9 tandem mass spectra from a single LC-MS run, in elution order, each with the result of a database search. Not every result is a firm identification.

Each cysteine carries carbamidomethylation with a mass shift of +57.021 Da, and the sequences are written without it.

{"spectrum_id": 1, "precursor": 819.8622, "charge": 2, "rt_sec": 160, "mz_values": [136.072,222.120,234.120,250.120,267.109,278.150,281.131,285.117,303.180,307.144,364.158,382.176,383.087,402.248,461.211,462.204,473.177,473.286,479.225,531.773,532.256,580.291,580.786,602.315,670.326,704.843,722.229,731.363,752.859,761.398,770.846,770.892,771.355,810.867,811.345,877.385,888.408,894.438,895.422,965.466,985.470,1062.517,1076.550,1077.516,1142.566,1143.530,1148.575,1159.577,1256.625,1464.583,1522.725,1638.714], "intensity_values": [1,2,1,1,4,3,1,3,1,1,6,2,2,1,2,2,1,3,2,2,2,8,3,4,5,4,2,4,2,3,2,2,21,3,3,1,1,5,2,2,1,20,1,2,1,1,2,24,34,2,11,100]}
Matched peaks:
* 303.180 = y2
* 402.248 = y3
* 473.286 = y4
* 602.315 = y5
* 731.363 = y6
* 894.438 = y7
* 965.466 = y8
* 1062.517 = y9
* 531.773 = y9^2+
* 1159.577 = y10
* 580.291 = y10^2+
* 1256.625 = y11
* 1464.583 = b14
* 1142.566 = y10-17
* 670.326 = y12-98^2+
* 285.117 = b4-98
* 382.176 = b5-98
* 479.225 = b6-98
* 810.867 = prec-18^2+
* 811.345 = prec-17^2+
* 1638.714 = prec
* 473.177 = int. T(ph)PPP
Top candidate: GGST(ph)PPPAYEEAVQR
How sure: probable, 90%
Also possible: GGS(ph)TPPPAYEEAVQR - unlikely, 5%

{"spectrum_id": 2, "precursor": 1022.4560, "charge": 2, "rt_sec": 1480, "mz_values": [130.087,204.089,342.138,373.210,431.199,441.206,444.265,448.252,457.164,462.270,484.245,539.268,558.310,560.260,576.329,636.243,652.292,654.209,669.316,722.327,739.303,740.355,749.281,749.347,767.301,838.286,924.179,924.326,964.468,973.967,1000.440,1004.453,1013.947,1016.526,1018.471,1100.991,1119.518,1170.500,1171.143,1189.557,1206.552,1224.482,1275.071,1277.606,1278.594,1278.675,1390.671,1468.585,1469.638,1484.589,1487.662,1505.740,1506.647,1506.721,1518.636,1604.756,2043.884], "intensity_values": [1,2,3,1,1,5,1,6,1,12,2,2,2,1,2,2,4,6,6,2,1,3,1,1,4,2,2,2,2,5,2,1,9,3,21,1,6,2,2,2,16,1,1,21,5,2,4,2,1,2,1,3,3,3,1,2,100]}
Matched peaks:
* 448.252 = y4
* 1018.471 = y9
* 1119.518 = y10
* 560.260 = y10^2+
* 1206.552 = y11
* 1277.606 = y12
* 1390.671 = y13
* 1505.740 = y14
* 1604.756 = y15
* 654.209 = b6
* 767.301 = b7
* 1224.482 = b12
* 1468.585 = b14
* 130.087 = y1-17
* 1189.557 = y11-17
* 1487.662 = y14-18
* 342.138 = b4-98
* 441.206 = b5-98
* 669.316 = b7-98
* 749.281 = b7-18
* 740.355 = b8-98
* 1013.947 = prec-17^2+
* 2043.884 = prec
Top candidate: S(ph)NSAVDIASTPTEDQPGFK
How sure: possible, 55%
Also possible: SNS(ph)AVDIASTPTEDQPGFK - unlikely, 30%

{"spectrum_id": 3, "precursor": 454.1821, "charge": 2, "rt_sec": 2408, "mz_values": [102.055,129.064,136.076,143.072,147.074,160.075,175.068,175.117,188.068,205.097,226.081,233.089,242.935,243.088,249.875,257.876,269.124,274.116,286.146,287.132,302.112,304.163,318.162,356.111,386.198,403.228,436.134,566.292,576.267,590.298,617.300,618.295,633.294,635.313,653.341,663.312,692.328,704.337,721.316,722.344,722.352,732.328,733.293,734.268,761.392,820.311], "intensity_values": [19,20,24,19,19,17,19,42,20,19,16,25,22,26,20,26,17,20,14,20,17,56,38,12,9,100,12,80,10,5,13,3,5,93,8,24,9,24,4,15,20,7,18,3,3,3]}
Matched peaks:
* 175.117 = y1
* 304.163 = y2
* 403.228 = y3
* 566.292 = y4
* 733.293 = y5
* 820.311 = y6
* 175.068 = b2
* 286.146 = y2-18
* 287.132 = y2-17
* 386.198 = y3-17
* 635.313 = y5-98
* 318.162 = y5-98^2+
* 722.344 = y6-98
* 147.074 = a2
* 102.055 = Imm-E
* 136.076 = Imm-Y
Top candidate: SSS(ph)YVER
How sure: confident, 99%

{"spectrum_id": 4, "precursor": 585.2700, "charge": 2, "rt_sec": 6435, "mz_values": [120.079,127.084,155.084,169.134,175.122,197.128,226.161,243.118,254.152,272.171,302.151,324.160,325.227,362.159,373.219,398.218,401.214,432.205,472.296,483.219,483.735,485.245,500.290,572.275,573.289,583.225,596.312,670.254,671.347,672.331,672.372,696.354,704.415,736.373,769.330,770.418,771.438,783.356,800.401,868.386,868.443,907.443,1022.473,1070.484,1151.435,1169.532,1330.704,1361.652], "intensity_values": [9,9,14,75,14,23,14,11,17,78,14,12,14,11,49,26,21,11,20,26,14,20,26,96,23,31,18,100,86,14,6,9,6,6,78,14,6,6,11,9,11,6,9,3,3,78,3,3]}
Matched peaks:
* 272.171 = y2
* 583.225 = y5
* 670.254 = y6
* 769.330 = y7
* 868.386 = y8
* 483.219 = y9^2+
* 1022.473 = y10
* 302.151 = b3
* 401.214 = b4
* 500.290 = b5
* 398.218 = y4-98
* 485.245 = y5-98
* 572.275 = y6-98
* 671.347 = y7-98
* 770.418 = y8-98
* 800.401 = b9-98
* 1169.532 = prec
* 169.134 = int. PV-28
* 197.128 = int. PV
* 254.152 = int. GPV
* 120.079 = Imm-F
Top candidate: FGPVVSSGS(ph)PR
How sure: confident, 98%

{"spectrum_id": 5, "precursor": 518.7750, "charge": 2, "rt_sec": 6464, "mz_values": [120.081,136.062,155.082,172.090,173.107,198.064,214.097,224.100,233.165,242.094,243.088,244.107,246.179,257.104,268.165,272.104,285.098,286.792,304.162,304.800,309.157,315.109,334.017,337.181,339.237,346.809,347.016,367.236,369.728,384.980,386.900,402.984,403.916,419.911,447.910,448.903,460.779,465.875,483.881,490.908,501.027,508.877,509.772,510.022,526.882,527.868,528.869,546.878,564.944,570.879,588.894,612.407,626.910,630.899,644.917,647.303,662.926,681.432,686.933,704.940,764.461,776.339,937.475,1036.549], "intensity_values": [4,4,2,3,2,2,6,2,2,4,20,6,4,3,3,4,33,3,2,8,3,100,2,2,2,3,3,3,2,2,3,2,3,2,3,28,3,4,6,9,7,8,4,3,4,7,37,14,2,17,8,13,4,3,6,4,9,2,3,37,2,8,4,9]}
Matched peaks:
* 246.179 = y2
* 612.407 = y6
* 937.475 = y9
* 681.432 = y7-98
* 509.772 = prec-18^2+
* 1036.549 = prec
Top candidate: VGTS(ph)PGLVVK
How sure: likely, 80%
Also possible: VGT(ph)SPGLVVK - unlikely, 10%

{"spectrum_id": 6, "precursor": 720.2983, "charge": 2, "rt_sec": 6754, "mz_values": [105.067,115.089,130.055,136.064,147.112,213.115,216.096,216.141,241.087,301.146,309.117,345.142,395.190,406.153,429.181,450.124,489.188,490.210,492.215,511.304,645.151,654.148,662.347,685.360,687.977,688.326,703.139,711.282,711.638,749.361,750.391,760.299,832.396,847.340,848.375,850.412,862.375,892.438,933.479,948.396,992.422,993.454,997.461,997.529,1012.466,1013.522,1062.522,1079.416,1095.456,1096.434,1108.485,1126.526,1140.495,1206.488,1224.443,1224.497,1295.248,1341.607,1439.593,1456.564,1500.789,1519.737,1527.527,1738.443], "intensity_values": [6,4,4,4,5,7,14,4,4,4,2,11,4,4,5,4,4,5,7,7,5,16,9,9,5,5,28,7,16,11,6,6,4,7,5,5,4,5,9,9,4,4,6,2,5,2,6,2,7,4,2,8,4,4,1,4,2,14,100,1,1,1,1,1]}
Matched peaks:
* 760.299 = y6
* 847.340 = y7
* 948.396 = y8
* 1095.456 = y9
* 1224.497 = y10
* 216.096 = b2
* 345.142 = b3
* 492.215 = b4
* 749.361 = y7-98
* 850.412 = y8-98
* 997.461 = y9-98
* 1126.526 = y10-98
* 1206.488 = y10-18
* 711.282 = prec-18^2+
* 1439.593 = prec
Top candidate: SQEFTSSIS(ph)M(ox)AR
How sure: possible, 50%
Also possible: SQEFTSS(ph)ISM(ox)AR - unlikely, 35%; SQEFTS(ph)SISM(ox)AR - unlikely, 5%

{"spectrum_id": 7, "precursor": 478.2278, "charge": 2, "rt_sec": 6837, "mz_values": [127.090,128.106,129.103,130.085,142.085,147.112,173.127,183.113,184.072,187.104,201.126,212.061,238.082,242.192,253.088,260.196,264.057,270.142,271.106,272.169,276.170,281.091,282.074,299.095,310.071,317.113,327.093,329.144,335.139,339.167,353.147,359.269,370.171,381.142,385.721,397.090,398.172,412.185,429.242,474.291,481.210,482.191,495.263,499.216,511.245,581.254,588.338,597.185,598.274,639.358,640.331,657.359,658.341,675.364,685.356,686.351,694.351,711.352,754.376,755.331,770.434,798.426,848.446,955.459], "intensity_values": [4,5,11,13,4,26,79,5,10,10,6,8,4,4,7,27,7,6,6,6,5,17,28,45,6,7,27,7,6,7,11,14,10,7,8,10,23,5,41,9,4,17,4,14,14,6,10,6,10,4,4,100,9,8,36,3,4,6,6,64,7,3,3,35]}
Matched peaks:
* 147.112 = y1
* 260.196 = y2
* 359.269 = y3
* 474.291 = y4
* 588.338 = y5
* 755.331 = y6
* 201.126 = b2
* 597.185 = b5
* 129.103 = y1-18
* 130.085 = y1-17
* 657.359 = y6-98
* 770.434 = y7-98
* 385.721 = y7-98^2+
* 183.113 = b2-18
* 270.142 = b3-98
* 499.216 = b5-98
* 598.274 = b6-98
* 173.127 = a2
* 429.242 = prec-98^2+
* 281.091 = int. LS(ph)
* 329.144 = int. NDV
Top candidate: SLS(ph)NDVLK
How sure: probable, 85%
Also possible: S(ph)LSNDVLK - unlikely, 10%

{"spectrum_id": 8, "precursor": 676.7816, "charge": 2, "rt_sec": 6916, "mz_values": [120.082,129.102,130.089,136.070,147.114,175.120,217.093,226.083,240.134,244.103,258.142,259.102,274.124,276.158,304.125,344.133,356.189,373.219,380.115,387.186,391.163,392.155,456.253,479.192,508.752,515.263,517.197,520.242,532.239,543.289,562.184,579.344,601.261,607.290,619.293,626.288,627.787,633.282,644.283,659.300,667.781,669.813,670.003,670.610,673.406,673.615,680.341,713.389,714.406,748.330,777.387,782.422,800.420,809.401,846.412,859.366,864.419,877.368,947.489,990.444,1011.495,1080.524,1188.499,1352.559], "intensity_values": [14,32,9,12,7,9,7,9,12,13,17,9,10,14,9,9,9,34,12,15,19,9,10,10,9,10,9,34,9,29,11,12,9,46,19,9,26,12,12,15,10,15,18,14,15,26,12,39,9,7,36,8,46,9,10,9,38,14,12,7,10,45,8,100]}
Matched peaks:
* 175.120 = y1
* 373.219 = y3
* 607.290 = y5
* 777.387 = y7
* 864.419 = y8
* 1011.495 = y9
* 356.189 = y3-17
* 456.253 = y4-64
* 543.289 = y5-64
* 713.389 = y7-64
* 846.412 = y8-18
* 947.489 = y9-64
* 1080.524 = y10-98
* 391.163 = b4-98
* 627.787 = prec-98^2+
* 667.781 = prec-18^2+
* 1352.559 = prec
* 120.082 = Imm-F
Top candidate: SSS(ph)FSGLSM(ox)PTR
How sure: possible, 45%
Also possible: SS(ph)SFSGLSM(ox)PTR - unlikely, 30%; S(ph)SSFSGLSM(ox)PTR - unlikely, 25%

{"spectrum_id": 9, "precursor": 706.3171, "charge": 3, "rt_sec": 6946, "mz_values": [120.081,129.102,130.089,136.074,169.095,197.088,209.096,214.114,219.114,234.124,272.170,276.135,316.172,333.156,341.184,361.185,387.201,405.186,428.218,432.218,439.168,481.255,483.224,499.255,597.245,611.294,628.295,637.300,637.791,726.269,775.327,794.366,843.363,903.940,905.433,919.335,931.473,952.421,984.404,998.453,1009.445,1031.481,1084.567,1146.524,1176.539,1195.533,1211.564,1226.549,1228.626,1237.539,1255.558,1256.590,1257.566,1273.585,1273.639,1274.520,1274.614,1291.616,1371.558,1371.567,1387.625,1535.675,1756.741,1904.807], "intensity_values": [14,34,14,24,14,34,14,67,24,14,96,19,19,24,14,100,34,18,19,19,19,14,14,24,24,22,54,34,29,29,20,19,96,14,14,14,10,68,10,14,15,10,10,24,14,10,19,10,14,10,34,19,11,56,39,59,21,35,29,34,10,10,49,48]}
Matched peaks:
* 272.170 = y2
* 439.168 = y3
* 597.245 = y5
* 726.269 = y6
* 1274.520 = y11
* 1371.558 = y12
* 843.363 = y15^2+
* 1756.741 = y16
* 952.421 = y17^2+
* 1009.445 = y18^2+
* 361.185 = b3
* 432.218 = b4
* 428.218 = y4-98
* 499.255 = y5-98
* 628.295 = y6-98
* 1176.539 = y11-98
* 1273.585 = y12-98
* 637.300 = y12-98^2+
* 794.366 = y15-98^2+
* 197.088 = b2-17
* 1211.564 = b12-17
* 219.114 = int. FA
* 276.135 = int. FAG
* 333.156 = int. NFA
* 120.081 = Imm-F
* 136.074 = Imm-Y
Top candidate: VNFAGEKPPSSNYEASS(ph)PR
How sure: confident, 98%

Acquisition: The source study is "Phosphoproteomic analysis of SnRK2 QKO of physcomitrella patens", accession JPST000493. Digestion was done with trypsin. Measurements were performed with TripleTOF 5600 as the instrument.